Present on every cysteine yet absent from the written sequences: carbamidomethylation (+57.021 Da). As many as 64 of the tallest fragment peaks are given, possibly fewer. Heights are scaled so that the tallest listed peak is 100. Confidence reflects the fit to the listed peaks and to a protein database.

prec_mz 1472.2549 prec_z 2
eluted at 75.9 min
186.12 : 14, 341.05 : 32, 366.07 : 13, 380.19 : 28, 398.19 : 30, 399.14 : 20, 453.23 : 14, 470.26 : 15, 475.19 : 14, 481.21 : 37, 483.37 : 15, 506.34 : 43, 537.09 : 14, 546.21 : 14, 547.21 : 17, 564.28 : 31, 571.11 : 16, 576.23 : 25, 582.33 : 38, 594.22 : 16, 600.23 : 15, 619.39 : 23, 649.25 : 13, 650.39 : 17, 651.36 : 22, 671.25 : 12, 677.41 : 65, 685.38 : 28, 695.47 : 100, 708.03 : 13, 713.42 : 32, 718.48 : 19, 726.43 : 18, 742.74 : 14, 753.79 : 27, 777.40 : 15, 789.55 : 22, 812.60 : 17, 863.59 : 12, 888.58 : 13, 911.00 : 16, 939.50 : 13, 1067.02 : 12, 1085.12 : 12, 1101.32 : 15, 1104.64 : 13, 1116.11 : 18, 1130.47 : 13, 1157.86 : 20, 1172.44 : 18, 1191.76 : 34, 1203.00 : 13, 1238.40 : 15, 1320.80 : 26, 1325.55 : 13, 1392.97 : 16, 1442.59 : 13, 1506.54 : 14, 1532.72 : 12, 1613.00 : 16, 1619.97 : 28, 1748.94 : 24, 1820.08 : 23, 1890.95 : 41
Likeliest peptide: TGPAATTLPDGAAAESLVESSEVAVIGFFK(+8.01), probability 0.99
Mass error: -1.8 ppm; Cleavages seen: 15 of 29; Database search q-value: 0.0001; Protein: Protein disulfide-isomerase (P4HB, P07237); Neutral mass: 2942.495 Da; Residues whose order the peaks leave open: T1-A5, P9-A12, S16-V18, S21-E22, G27-K30
Matched peaks: 380.19 (b5-H2O), 398.19 (b5), 481.21 (b6-H2O), 506.34 (y4), 582.33 (b7-H2O), 600.23 (b7), 619.39 (y5), 685.38 (a8), 695.47 (b8-H2O), 713.42 (b8), 718.48 (y6), 789.55 (y7), 888.58 (y8), 1104.64 (y10), 1116.11 (y22²⁺), 1191.76 (y11), 1320.80 (y12), 1619.97 (y15), 1748.94 (y16), 1820.08 (y17), 1890.95 (y18)

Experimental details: Source organism: Homo sapiens. Conditions of this sample: strain: HEK293 Flp-In T-REx; material: whole cell lysate; medium: SILAC DMEM high glucose with 10% dialyzed FBS; time: 72 h after siRNA transfection; silac mix: TRABD siRNA versus non-targeting siRNA. The peptides result from digestion with trypsin. Run on Orbitrap Ascend, fragmented with HCD. Expect fragment mass errors of up to 0.5 m/z.